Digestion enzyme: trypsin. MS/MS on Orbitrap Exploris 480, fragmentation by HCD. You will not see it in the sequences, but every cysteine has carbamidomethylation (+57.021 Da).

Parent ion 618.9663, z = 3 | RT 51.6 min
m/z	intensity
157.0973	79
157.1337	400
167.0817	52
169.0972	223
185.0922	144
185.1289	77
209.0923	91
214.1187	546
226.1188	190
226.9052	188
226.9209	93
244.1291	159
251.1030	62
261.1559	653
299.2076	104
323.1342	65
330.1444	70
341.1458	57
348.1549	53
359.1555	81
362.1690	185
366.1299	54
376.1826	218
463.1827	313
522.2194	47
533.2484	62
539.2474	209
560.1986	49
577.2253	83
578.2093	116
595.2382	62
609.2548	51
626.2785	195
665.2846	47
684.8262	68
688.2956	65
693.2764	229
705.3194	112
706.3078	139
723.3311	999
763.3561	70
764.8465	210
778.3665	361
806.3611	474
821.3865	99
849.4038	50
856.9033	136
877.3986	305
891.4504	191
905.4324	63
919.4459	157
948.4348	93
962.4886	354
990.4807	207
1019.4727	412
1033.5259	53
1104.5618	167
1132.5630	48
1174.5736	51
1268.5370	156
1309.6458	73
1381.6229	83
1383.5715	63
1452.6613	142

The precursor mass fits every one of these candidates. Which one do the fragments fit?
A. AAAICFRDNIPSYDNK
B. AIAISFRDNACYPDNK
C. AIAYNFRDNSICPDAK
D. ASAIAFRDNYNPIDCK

Answer: A
The number of matched b and y ions is 15 for A, 3 for B, 1 for C and 0 for D.

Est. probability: 99%
Explained peaks: 157.0973 internal PS-CO; 157.1337 internal AI-CO; 167.0817 internal PS-H2O; 185.0922 internal PS; 185.1289 internal AI; 214.1187 b3; 244.1291 y2-NH3; 251.1030 internal SY; 261.1559 y2; 330.1444 internal PSY-H2O; 348.1549 internal PSY; 359.1555 y3-NH3; 362.1690 y6++; 366.1299 internal SYD; 376.1826 y3; 463.1827 internal PSYD; 522.2194 y4-NH3; 533.2484 y9++; 539.2474 y4; 577.2253 internal PSYDN; 609.2548 y5-NH3; 626.2785 y5; 684.8262 y11++; 705.3194 y6-H2O; 706.3078 y6-NH3; 723.3311 y6; 764.8465 y12++; 821.3865 y13++; 856.9033 y14++; 905.4324 b8; 1019.4727 b9; 1104.5618 a10; 1132.5630 b10